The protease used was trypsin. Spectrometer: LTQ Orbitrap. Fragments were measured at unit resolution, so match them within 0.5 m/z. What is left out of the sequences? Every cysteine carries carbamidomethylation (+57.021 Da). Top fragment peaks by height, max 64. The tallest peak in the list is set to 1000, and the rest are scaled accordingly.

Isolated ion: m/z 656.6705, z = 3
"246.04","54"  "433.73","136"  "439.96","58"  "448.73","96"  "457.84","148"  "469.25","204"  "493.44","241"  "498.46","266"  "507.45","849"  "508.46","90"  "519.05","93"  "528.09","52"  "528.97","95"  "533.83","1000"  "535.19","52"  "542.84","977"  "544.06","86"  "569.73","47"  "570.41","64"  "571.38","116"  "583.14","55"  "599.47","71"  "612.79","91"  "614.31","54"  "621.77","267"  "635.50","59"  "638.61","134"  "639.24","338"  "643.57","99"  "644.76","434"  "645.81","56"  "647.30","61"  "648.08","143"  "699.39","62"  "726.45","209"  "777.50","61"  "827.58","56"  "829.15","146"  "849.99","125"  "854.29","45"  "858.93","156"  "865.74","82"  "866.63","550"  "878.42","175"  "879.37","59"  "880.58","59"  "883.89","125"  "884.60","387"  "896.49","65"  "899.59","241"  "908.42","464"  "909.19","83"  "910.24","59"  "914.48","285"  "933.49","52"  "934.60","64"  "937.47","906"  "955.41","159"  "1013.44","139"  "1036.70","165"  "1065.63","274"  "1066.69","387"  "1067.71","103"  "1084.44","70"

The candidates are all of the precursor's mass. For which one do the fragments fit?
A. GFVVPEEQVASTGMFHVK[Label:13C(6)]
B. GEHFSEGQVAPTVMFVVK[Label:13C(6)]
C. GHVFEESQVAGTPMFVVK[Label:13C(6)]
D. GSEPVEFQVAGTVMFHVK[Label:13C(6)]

Answer: C
Matched fragment ions of the b and y series: 2 for A, 6 for B, 19 for C and 4 for D.

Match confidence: 0.99
Labelled peaks: 457.84 [b8^2+], 498.46 [y4], 507.45 [b9^2+], 519.05 [y10-H2O^2+], 528.09 [y10^2+], 533.83 [b10-H2O^2+], 542.84 [b10^2+], 570.41 [b5], 571.38 [b11^2+], 621.77 [b12^2+], 635.50 [y12^2+], 699.39 [b6], 726.45 [y6], 827.58 [y7], 829.15 [y15-H2O^2+], 849.99 [b16-H2O^2+], 858.93 [b16^2+], 884.60 [y8], 896.49 [b8-H2O], 899.59 [b17-H2O^2+], 908.42 [b17^2+], 914.48 [b8], 955.41 [y9], 1013.44 [b9], 1084.44 [b10]